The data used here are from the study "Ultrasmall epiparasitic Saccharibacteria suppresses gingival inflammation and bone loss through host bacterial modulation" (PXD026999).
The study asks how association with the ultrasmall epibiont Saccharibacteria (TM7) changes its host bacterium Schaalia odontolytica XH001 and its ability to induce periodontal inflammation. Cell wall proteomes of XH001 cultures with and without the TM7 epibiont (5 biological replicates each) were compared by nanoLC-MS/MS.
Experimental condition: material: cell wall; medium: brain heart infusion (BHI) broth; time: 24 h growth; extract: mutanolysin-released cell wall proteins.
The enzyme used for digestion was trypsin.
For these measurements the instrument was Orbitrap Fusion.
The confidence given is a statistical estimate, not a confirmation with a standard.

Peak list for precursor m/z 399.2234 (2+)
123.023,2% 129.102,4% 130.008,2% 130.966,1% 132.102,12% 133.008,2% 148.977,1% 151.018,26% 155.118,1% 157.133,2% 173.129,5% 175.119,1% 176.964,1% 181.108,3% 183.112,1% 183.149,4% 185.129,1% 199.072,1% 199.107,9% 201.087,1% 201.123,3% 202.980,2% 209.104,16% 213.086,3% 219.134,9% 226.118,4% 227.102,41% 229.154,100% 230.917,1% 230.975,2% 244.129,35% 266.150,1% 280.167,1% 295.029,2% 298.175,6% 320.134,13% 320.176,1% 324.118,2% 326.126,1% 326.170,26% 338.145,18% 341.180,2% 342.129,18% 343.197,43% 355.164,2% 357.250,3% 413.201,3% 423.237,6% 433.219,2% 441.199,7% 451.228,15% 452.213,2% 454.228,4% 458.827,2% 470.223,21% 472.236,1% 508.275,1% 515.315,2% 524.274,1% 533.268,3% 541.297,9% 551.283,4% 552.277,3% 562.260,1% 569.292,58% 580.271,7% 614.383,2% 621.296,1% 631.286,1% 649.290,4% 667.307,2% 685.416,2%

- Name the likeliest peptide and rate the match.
  KDPEVPL
Probability correct: 95%
Other candidates: none

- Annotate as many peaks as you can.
  132.102 y1 | 213.086 DP internal | 226.118 b2-H2O | 227.102 b2-NH3 | 229.154 y2 | 244.129 b2 | 324.118 DPE-H2O internal | 326.170 PEV internal | 341.180 b3 | 342.129 DPE internal | 441.199 DPEV internal | 452.213 b4-H2O | 470.223 b4 | 541.297 a5 | 551.283 b5-H2O | 569.292 b5

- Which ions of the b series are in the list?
  b2, b3, b4 and b5.